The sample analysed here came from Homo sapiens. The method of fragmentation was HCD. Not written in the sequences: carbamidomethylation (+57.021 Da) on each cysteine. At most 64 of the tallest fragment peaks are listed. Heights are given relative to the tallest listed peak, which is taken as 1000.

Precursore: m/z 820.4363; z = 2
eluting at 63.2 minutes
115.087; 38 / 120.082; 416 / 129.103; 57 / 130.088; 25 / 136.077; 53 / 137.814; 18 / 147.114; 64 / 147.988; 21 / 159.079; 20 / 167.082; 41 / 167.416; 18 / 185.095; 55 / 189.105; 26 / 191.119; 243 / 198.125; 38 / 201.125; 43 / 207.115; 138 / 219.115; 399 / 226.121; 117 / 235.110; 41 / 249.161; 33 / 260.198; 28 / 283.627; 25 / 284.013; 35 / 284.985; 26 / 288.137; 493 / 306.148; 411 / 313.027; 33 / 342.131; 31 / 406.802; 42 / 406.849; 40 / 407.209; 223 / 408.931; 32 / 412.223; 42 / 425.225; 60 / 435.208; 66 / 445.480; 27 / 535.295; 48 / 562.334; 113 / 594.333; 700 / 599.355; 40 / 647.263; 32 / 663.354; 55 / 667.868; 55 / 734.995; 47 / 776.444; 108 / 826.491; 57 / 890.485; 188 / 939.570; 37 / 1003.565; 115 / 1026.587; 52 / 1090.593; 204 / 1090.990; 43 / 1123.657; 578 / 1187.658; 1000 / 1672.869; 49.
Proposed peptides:
- FASFPSINLQQM(+15.99)LK - 0.99
Molecular formula: C75H118N18O21S
Matched intensity: 84%
Bond coverage: 11 of 13
Protein match: Protein O-glucosyltransferase 3 (POGLUT3, Q7Z4H8)
Protein's organism: Homo sapiens
Precursor neutral mass: 1638.858 Da
Identified fragments: {"y10": 1187.658, "y10(2+)": 594.333, "y10-CH4SO": 1123.657, "b3-H2O": 288.137, "F immonium": 120.082, "b3": 306.148, "b2": 219.115, "a2": 191.119, "y9": 1090.593, "y7": 890.485, "SF-CO internal": 207.115, "y8": 1003.565, "y10-CH4SO(2+)": 562.334, "y6": 776.444, "b4-H2O": 435.208, "y1": 147.114, "y1-H2O": 129.103, "y7-CH4SO": 826.491, "y5": 663.354, "PS internal": 185.095, "y11(2+)": 667.868, "y4": 535.295, "SI internal": 201.125, "PSIN internal": 412.223, "SF internal": 235.110, "PS-H2O internal": 167.082, "y5-CH4SO": 599.355, "y8-CH4SO": 939.570, "y2": 260.198, "y1-NH3": 130.088, "AS internal": 159.079}